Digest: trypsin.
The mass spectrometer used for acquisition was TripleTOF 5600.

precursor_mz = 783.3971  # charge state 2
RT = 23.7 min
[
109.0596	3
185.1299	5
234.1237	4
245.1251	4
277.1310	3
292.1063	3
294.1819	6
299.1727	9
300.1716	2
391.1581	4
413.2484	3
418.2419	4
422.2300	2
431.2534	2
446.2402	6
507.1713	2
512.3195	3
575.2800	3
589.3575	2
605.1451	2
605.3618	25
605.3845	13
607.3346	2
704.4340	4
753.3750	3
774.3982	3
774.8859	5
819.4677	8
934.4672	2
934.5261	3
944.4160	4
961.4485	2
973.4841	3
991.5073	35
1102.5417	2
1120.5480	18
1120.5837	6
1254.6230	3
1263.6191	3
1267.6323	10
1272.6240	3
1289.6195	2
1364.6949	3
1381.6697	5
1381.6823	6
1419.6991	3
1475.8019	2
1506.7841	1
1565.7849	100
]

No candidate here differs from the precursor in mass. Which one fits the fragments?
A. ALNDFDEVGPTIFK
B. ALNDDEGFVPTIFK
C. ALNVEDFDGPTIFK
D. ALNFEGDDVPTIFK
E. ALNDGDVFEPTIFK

D.

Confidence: 0.99
Fragment assignments: 294.1819 = y2, 605.3618 = y5, 704.4340 = y6, 819.4677 = y7, 991.5073 = y9, 1120.5480 = y10, 1267.6323 = y11, 1381.6697 = y12, 185.1299 = b2, 299.1727 = b3, 446.2402 = b4, 575.2800 = b5, 1272.6240 = b12, 1419.6991 = b13, 973.4841 = y9-H2O, 1102.5417 = y10-H2O, 944.4160 = b9-NH3, 1254.6230 = b12-H2O, 774.3982 = parent-H2O++, 774.8859 = parent-NH3++, 1565.7849 = parent